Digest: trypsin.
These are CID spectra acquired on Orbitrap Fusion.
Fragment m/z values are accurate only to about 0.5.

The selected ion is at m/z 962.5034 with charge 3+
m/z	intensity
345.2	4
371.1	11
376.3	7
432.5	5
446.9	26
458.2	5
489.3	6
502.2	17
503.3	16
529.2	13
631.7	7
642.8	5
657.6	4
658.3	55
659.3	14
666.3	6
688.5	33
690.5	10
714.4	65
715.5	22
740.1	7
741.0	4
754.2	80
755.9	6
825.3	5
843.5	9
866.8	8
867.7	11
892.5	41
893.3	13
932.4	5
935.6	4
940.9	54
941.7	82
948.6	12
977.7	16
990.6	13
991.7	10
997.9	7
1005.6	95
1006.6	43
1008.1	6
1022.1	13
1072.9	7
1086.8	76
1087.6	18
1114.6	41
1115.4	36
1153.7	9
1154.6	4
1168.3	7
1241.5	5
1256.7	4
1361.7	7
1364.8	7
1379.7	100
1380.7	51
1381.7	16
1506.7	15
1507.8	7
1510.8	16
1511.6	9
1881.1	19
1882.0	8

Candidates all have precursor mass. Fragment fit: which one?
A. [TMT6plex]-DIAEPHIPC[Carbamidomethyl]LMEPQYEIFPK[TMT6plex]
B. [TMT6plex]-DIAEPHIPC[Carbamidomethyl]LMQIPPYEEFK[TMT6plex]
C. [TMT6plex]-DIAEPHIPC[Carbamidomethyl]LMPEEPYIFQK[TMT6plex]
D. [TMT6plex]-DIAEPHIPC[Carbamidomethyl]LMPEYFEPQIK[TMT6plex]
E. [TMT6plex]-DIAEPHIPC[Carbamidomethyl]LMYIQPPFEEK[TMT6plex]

It's D: [TMT6plex]-DIAEPHIPC[Carbamidomethyl]LMPEYFEPQIK[TMT6plex].

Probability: 99%
Fragment assignments:
345.2,b(1)
376.3,y(1)
446.9,b(6)(2+)
458.2,b(2)
489.3,y(2)
529.2,b(3)
631.7,b(9)(2+)
658.3,b(4)
659.3,b(4) isotope
688.5,b(10)(2+)
690.5,y(9)(2+)
714.4,y(4)
715.5,y(4) isotope
754.2,b(11)(2+)
755.9,y(10)(2+)
843.5,y(5)
866.8,b(13)(2+)
892.5,b(6) or y(12)(2+)
940.9,y(13)(2+)
948.6,b(14)(2+)
990.6,y(6)
991.7,y(6) isotope
1005.6,b(7)
1006.6,b(7) isotope
1022.1,b(15)(2+)
1086.8,b(16)(2+)
1114.6,y(16)(2+)
1153.7,y(7)
1154.6,y(7) isotope
1361.7,y(9)-H2O
1379.7,y(9)
1380.7,y(9) isotope
1506.7,b(11)
1507.8,b(11) isotope
1510.8,y(10)
1511.6,y(10) isotope
1881.1,y(13)
1882.0,y(13) isotope